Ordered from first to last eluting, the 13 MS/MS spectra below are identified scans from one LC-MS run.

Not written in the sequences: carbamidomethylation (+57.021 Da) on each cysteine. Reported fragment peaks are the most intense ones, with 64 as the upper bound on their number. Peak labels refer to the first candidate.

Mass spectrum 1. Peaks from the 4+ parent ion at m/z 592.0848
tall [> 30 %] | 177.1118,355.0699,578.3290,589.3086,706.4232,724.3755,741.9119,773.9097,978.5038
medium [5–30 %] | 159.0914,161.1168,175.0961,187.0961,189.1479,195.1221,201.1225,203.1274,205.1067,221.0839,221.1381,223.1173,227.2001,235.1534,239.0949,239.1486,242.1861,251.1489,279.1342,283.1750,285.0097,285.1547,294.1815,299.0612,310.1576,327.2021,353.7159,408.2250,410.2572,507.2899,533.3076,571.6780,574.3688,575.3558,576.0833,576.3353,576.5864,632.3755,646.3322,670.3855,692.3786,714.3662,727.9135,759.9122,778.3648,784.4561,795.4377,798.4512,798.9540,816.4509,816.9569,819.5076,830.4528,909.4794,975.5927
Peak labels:
294.1815	y(2)
408.2250	y(3)
507.2899	y(4)
578.3290	y(5)
706.4232	y(6)
353.7159	y(6)^2
819.5076	y(7)
410.2572	y(7)^2
975.5927	y(9)
589.3086	b(5)
646.3322	b(11)^2
724.3755	b(13)^2
773.9097	b(14)^2
830.4528	b(15)^2
576.0833	p-CH4SO^4
285.1547	internal AVN
327.2021	internal VAVG
576.3353	p-CH4SO^4+i
576.5864	p-CH4SO^4+2i
Likeliest peptide: FAVRDM(ox)RQTVAVGVIKAVNFK
Reliability: 0.99
Calculated monoisotopic mass: 2364.3100 Da
Explained intensity: 36%
Cleavages seen: 10 of 20
Protein's organism: Drosophila melanogaster

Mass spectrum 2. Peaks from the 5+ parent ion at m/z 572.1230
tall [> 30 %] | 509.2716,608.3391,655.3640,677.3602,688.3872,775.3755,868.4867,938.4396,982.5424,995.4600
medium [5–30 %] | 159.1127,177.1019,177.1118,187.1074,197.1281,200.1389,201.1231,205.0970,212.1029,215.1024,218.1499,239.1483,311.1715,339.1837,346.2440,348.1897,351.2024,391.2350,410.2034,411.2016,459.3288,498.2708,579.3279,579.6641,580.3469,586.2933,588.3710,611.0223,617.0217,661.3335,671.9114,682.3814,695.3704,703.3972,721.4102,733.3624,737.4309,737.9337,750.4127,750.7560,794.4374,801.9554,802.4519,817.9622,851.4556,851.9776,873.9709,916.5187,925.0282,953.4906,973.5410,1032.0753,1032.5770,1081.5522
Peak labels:
218.1499	y(2)
346.2440	y(3)
459.3288	y(4)
588.3710	y(5)
703.3972	y(6)
953.4906	y(8)
1081.5522	y(10)
817.9622	y(15)^2
868.4867	y(16)^2
579.3279	y(16)^3
925.0282	y(17)^2
617.0217	y(17)^3
982.5424	y(18)^2
655.3640	y(18)^3
1032.0753	y(19)^2
688.3872	y(19)^3
721.4102	y(20)^3
750.4127	y(21)^3
197.1281	b(2)
509.2716	b(5)
608.3391	b(6)
695.3704	b(7)
794.4374	b(8)
200.1389	y(2)-H2O
201.1231	y(2)-NH3
916.5187	y(17)-NH3^2
973.5410	y(18)-H2O^2
677.3602	b(7)-H2O
580.3469	a(6)
159.1127	internal VS-CO
187.1074	internal VS
212.1029	internal PN
215.1024	internal VD
311.1715	internal PNV
410.2034	internal PTPN
579.6641	y(16)^3+i
1032.5770	y(19)^2+i
Likeliest peptide: VPTPNVSVVDLTVRLGKGASYDEIKAK
Reliability: 0.99
Calculated monoisotopic mass: 2855.5757 Da
Explained intensity: 60%
Cleavages seen: 16 of 26
Protein's organism: Drosophila melanogaster

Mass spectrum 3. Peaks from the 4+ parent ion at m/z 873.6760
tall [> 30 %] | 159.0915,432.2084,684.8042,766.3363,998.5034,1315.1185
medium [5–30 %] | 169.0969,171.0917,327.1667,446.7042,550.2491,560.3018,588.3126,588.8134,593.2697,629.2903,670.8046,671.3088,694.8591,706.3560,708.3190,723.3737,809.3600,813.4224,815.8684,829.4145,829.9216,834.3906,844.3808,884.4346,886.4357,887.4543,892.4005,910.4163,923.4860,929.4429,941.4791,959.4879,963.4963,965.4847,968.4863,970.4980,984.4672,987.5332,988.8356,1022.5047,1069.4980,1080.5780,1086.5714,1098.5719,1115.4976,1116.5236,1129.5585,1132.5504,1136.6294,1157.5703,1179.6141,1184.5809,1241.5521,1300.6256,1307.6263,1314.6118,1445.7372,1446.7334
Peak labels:
593.2697	y(6)
706.3560	y(7)
1307.6263	y(13)
1132.5504	y(21)^2
984.4672	b(8)
1115.4976	b(9)
829.4145	b(14)^2
886.4357	b(23)^3
929.4429	b(24)^3
327.1667	b(3)-H2O
829.9216	b(14)^2+i
Likeliest peptide: KSEIEYYAMLAKTEVQHYSGTNIELGTACGK
Reliability: 0.90
Calculated monoisotopic mass: 3490.6749 Da
Explained intensity: 15%
Cleavages seen: 8 of 30

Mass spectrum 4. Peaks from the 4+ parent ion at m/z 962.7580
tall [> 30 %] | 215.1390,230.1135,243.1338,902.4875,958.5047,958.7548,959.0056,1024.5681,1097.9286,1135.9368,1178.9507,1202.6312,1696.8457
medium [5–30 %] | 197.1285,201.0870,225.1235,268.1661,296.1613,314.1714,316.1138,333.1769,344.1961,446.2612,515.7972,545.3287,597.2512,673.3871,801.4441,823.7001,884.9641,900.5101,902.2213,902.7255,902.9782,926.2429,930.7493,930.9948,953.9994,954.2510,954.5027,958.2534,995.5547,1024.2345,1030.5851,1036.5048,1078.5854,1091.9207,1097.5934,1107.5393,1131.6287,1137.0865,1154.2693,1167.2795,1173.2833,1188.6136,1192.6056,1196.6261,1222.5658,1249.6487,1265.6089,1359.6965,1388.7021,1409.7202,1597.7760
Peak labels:
333.1769	y(3)
446.2612	y(4)
545.3287	y(5)
673.3871	y(6)
801.4441	y(7)
902.4875	y(8)
1030.5851	y(9)
515.7972	y(9)^2
344.1961	y(9)^3
1131.6287	y(10)
1024.2345	y(28)^3
1078.5854	y(29)^3
1097.5934	y(30)^3
1135.9368	y(31)^3
1178.9507	y(32)^3
1202.6312	y(33)^3
902.2213	y(33)^4
243.1338	b(2)
314.1714	b(3)
1409.7202	b(26)^2
225.1235	b(2)-H2O
296.1613	b(3)-H2O
597.2512	b(6)-H2O
1192.6056	b(22)-H2O^2
1249.6487	b(23)-NH3^2
215.1390	a(2)
958.2534	p-H2O^4
958.5047	p-NH3^4
201.0870	internal AE
230.1135	internal TQ
316.1138	internal AED
958.7548	p-NH3^4+i
959.0056	p-NH3^4+2i
1024.5681	y(28)^3+i
1097.9286	y(30)^3+i
Likeliest peptide: ELAEDGYSGVEVRVTPSRTEIIIMATKTQQVLGEK
Reliability: 0.90
Calculated monoisotopic mass: 3847.0037 Da
Explained intensity: 73%
Cleavages seen: 14 of 34

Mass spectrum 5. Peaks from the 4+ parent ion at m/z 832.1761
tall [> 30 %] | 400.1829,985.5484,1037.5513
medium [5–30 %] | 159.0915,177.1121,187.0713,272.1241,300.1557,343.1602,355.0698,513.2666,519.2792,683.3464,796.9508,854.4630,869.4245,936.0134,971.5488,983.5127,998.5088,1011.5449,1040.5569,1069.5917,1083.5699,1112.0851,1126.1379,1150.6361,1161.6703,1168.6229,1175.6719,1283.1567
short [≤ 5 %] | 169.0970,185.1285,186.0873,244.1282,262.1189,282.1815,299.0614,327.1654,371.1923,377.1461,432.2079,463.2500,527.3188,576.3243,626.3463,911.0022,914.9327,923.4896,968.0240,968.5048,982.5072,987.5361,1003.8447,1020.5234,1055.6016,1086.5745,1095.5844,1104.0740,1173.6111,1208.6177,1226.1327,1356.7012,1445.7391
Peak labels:
796.9508	y(13)^2
854.4630	y(14)^2
911.0022	y(15)^2
968.0240	y(16)^2
1011.5449	y(17)^2
1083.5699	y(19)^2
1112.0851	y(20)^2
1168.6229	y(21)^2
1226.1327	y(22)^2
1283.1567	y(23)^2
1356.7012	y(24)^2
187.0713	b(2)
300.1557	b(3)
371.1923	b(4)
Likeliest peptide: DAIASGVFNDLGSGSNIDLCVIRKGSVEYLR
Reliability: 0.90
Calculated monoisotopic mass: 3324.6772 Da
Explained intensity: 18%
Cleavages seen: 14 of 30
Protein's organism: Drosophila melanogaster

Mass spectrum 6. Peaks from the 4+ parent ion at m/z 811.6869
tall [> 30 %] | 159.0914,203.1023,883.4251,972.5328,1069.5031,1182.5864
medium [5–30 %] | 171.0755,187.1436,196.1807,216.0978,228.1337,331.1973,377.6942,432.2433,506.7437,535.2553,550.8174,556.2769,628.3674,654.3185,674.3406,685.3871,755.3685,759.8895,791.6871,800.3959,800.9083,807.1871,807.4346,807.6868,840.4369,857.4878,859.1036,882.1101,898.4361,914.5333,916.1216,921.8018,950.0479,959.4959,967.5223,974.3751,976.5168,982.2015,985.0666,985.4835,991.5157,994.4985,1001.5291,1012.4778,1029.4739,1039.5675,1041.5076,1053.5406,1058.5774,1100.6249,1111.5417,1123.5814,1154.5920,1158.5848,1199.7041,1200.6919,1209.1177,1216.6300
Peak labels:
432.2433	y(4)
628.3674	y(6)
685.3871	y(7)
972.5328	y(10)
1100.6249	y(11)
550.8174	y(11)^2
1199.7041	y(12)
857.4878	y(17)^2
985.0666	y(20)^2
1058.5774	y(21)^2
967.5223	y(28)^3
216.0978	b(2)
898.4361	b(9)-NH3
1012.4778	b(10)-NH3
506.7437	b(10)-NH3^2
1111.5417	b(11)-NH3
556.2769	b(11)-NH3^2
800.3959	b(16)-H2O^2
807.1871	p-H2O^4
807.4346	p-NH3^4
807.6868	p-NH3^4+i
Likeliest peptide: QSGASVRTQNVM(ox)AALSISNIVKSSLGPVGLDK
Reliability: 0.90
Calculated monoisotopic mass: 3242.7293 Da
Explained intensity: 30%
Cleavages seen: 11 of 31
Protein's organism: Drosophila melanogaster

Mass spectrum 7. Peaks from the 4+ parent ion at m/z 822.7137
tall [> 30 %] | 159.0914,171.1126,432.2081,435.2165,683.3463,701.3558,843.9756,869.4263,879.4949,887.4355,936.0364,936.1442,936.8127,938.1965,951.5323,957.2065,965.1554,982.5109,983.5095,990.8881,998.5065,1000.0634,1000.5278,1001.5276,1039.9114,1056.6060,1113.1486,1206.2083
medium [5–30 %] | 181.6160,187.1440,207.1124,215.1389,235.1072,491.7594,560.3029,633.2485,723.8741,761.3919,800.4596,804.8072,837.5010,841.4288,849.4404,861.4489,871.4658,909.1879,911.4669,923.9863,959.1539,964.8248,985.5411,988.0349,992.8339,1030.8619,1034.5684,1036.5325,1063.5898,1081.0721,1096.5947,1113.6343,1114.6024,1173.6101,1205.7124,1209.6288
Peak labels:
800.4596	y(15)^2
843.9756	y(16)^2
879.4949	y(17)^2
936.0364	y(18)^2
1000.0634	y(19)^2
1056.6060	y(20)^2
1113.1486	y(21)^2
1205.7124	y(23)^2
909.1879	y(26)^3
938.1965	y(27)^3
957.2065	y(28)^3
990.8881	y(29)^3
1039.9114	y(30)^3
1063.5898	y(31)^3
171.1126	b(2)
1206.2083	y(23)^2+i
Likeliest peptide: VAFTGSTDVGKLIQLASGNTNLKRVTLELGGK
Reliability: 0.90
Calculated monoisotopic mass: 3286.8249 Da
Explained intensity: 34%
Cleavages seen: 14 of 31

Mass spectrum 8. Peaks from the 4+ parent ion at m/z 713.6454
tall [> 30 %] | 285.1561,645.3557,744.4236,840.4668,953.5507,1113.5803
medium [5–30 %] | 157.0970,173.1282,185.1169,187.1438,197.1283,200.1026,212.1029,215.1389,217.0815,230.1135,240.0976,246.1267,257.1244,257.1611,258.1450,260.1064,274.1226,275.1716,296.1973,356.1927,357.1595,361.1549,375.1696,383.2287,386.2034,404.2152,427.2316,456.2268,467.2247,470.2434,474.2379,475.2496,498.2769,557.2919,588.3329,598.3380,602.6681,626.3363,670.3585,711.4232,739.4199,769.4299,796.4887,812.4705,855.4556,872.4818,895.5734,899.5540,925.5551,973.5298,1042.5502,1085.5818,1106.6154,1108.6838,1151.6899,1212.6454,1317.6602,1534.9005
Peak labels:
275.1716	y(2)
404.2152	y(3)
475.2496	y(4)
588.3329	y(5)
645.3557	y(6)
744.4236	y(7)
872.4818	y(8)
973.5298	y(9)
1317.6602	y(12)
1106.6154	y(20)^2
157.0970	b(2)
285.1561	b(3)
356.1927	b(4)
427.2316	b(5)
1534.9005	b(15)
258.1450	y(2)-NH3
386.2034	y(3)-H2O
855.4556	y(8)-NH3
257.1611	a(3)
257.1244	internal AAN
Likeliest peptide: GVQAANVLLTRIAQVSEQTQVGLAEQK
Reliability: 0.99
Calculated monoisotopic mass: 2850.5563 Da
Explained intensity: 39%
Cleavages seen: 14 of 26

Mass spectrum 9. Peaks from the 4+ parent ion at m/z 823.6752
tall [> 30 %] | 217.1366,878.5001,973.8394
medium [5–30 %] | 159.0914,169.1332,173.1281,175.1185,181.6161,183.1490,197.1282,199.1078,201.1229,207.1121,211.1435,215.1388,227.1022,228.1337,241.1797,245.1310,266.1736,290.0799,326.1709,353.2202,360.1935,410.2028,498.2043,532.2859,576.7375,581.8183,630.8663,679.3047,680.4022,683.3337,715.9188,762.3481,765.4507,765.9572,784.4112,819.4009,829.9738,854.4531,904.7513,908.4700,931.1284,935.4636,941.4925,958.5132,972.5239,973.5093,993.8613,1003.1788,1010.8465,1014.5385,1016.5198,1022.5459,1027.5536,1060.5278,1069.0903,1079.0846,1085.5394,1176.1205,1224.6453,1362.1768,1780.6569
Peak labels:
175.1185	y(1)
201.1229	y(4)^3
630.8663	y(11)^2
680.4022	y(12)^2
715.9188	y(13)^2
765.4507	y(14)^2
829.9738	y(15)^2
878.5001	y(16)^2
958.5132	y(17)^2
1022.5459	y(18)^2
1079.0846	y(19)^2
973.5093	y(25)^3
1016.5198	y(26)^3
245.1310	b(2)
217.1366	a(2)
228.1337	internal AVG
326.1709	internal EPV
360.1935	internal PVY
762.3481	internal PVYLCE
765.9572	y(14)^2+i
973.8394	y(25)^3+i
Likeliest peptide: LMEPVYLCEIQCPEVAVGGIYGVLNRRR
Reliability: 0.90
Calculated monoisotopic mass: 3290.6726 Da
Explained intensity: 50%
Cleavages seen: 13 of 27
Protein's organism: Drosophila melanogaster

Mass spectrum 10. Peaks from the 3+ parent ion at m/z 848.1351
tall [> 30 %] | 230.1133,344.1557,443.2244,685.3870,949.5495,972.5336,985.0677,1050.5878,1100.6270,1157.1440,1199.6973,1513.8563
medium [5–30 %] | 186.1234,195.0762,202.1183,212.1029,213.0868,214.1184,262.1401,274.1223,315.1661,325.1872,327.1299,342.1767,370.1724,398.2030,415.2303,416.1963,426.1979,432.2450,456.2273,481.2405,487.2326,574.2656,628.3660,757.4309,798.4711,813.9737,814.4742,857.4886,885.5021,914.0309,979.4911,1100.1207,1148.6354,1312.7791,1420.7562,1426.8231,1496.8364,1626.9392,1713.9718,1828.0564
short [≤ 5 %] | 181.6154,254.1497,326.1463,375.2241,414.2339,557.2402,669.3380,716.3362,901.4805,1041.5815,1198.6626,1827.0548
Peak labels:
262.1401	y(2)
375.2241	y(3)
432.2450	y(4)
628.3660	y(6)
685.3870	y(7)
798.4711	y(8)
885.5021	y(9)
972.5336	y(10)
1100.6270	y(11)
1199.6973	y(12)
1312.7791	y(13)
1426.8231	y(14)
1513.8563	y(15)
757.4309	y(15)^2
1626.9392	y(16)
813.9737	y(16)^2
1713.9718	y(17)
857.4886	y(17)^2
1827.0548	y(18)
914.0309	y(18)^2
949.5495	y(19)^2
985.0677	y(20)^2
1050.5878	y(21)^2
1100.1207	y(22)^2
1157.1440	y(23)^2
230.1133	b(2)
344.1557	b(3)
443.2244	b(4)
574.2656	b(5)
716.3362	b(7)
414.2339	y(4)-H2O
1496.8364	y(15)-NH3
1041.5815	y(21)-H2O^2
1148.6354	y(23)-NH3^2
212.1029	b(2)-H2O
213.0868	b(2)-NH3
326.1463	b(3)-H2O
327.1299	b(3)-NH3
426.1979	b(4)-NH3
557.2402	b(5)-NH3
202.1183	a(2)
415.2303	a(4)
186.1234	internal NV-CO
214.1184	internal NV
254.1497	internal GPV
274.1223	internal MAA
315.1661	internal ISN
342.1767	internal QNV
416.1963	internal NVMA
814.4742	y(16)^2+i
1828.0564	y(18)+i
Likeliest peptide: TQNVMAALSISNIVKSSLGPVGLDK
Reliability: 0.99
Calculated monoisotopic mass: 2541.3836 Da
Explained intensity: 92%
Cleavages seen: 21 of 24
Protein's organism: Drosophila melanogaster

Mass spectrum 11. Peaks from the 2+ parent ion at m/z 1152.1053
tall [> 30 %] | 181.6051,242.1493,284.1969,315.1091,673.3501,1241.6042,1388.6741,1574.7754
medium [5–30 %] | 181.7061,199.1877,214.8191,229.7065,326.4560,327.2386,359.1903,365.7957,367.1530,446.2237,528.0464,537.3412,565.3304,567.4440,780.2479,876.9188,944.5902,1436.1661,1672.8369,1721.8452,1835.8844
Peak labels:
359.1903	y(3)
446.2237	y(4)
673.3501	y(6)
1241.6042	y(10)
1388.6741	y(11)
1574.7754	y(13)
1721.8452	y(14)
1835.8844	y(15)
284.1969	b(3)
565.3304	b(6)-NH3
242.1493	internal GLA
Likeliest peptide: LGLALNFSVFYYEILNSPDK
Reliability: 0.90
Calculated monoisotopic mass: 2302.1885 Da
Explained intensity: 42%
Cleavages seen: 9 of 19
Protein's organism: Drosophila melanogaster

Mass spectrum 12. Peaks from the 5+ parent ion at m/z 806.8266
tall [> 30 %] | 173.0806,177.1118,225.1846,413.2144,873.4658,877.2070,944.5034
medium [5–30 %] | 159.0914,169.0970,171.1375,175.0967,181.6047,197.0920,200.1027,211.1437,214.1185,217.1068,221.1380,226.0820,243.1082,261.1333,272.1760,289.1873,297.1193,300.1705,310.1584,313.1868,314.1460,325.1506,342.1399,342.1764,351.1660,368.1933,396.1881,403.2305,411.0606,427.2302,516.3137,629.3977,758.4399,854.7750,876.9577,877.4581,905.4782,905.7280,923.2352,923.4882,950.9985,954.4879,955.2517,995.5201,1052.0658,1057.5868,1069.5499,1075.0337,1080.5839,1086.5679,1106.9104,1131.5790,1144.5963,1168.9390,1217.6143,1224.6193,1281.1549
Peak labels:
289.1873	y(3)
403.2305	y(4)
516.3137	y(5)
629.3977	y(6)
758.4399	y(7)
873.4658	y(8)
944.5034	y(9)
1057.5868	y(10)
1217.6143	y(11)
1106.9104	y(30)^3
1168.9390	y(31)^3
214.1185	b(2)
342.1764	b(3)
413.2144	b(4)
1086.5679	b(19)^2
197.0920	b(2)-NH3
325.1506	b(3)-NH3
396.1881	b(4)-NH3
200.1027	internal QA
243.1082	internal NQ
272.1760	internal IW-CO
300.1705	internal IW
313.1868	internal QAI
314.1460	internal NQA
427.2302	internal NQAI
159.0914	Imm-W
Likeliest peptide: VNQAIWLICTGAREAAFRNIKTVAECLADELINAAK
Reliability: 0.90
Calculated monoisotopic mass: 4029.0928 Da
Explained intensity: 51%
Cleavages seen: 15 of 35
Protein's organism: Drosophila melanogaster

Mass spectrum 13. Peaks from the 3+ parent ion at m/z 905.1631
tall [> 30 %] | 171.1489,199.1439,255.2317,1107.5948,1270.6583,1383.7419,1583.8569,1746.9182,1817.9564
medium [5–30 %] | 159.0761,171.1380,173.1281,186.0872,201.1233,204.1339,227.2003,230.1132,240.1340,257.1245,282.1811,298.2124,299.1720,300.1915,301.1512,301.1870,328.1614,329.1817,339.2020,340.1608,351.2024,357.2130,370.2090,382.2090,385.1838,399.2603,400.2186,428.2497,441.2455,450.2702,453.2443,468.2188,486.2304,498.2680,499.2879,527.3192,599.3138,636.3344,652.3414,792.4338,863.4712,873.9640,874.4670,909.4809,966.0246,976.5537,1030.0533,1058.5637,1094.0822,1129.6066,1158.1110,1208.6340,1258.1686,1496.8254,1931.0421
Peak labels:
204.1339	y(2)
351.2024	y(3)
450.2702	y(4)
636.3344	y(6)
792.4338	y(7)
863.4712	y(8)
976.5537	y(9)
1107.5948	y(10)
1270.6583	y(11)
1383.7419	y(12)
1496.8254	y(13)
1583.8569	y(14)
1746.9182	y(15)
873.9640	y(15)^2
1817.9564	y(16)
909.4809	y(16)^2
1931.0421	y(17)
966.0246	y(17)^2
1030.0533	y(18)^2
1058.5637	y(19)^2
1094.0822	y(20)^2
1129.6066	y(21)^2
1158.1110	y(22)^2
1208.6340	y(23)^2
1258.1686	y(24)^2
199.1439	b(2)
298.2124	b(3)
399.2603	b(4)
527.3192	b(6)
171.1489	a(2)
159.0761	internal TG
173.1281	internal VT-CO
186.0872	internal GQ
201.1233	internal VT
230.1132	internal TGA
257.1245	internal AGQ
282.1811	internal VVT-H2O
299.1720	internal GQI
300.1915	internal VVT
301.1512	internal TGAA
328.1614	internal AAGQ
329.1817	internal VTGA
357.2130	internal VVTG
370.2090	internal AGQI
874.4670	y(15)^2+i
Likeliest peptide: VVVTGAAGQIAYSLLYMIARGEVFGK
Reliability: 0.99
Calculated monoisotopic mass: 2712.4673 Da
Explained intensity: 83%
Cleavages seen: 22 of 25
Protein's organism: Drosophila melanogaster

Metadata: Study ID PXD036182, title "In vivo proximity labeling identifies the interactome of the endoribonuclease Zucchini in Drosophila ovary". Source organism: Drosophila melanogaster. Recorded for this sample: material: ovary; extract: streptavidin-enriched biotinylated peptides. The digestion used trypsin. Fragmentation by HCD; spectra measured on Orbitrap Eclipse.